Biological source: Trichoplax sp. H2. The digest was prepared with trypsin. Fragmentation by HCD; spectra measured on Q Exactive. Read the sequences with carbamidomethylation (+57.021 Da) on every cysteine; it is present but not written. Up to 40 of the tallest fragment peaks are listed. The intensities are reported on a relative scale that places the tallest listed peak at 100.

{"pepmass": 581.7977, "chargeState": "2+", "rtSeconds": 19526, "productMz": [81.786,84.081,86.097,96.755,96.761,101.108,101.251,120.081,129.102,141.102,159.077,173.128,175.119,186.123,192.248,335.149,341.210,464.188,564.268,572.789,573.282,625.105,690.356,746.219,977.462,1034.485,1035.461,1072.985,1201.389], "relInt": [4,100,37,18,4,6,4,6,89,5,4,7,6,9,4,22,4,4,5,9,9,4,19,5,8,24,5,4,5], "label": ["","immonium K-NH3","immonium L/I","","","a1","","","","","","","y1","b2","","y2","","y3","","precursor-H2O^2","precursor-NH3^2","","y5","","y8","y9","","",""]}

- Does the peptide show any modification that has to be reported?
  No, none to report.

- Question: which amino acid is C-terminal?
  R, arginine.

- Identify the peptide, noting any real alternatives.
  KGTGEILECR (99%)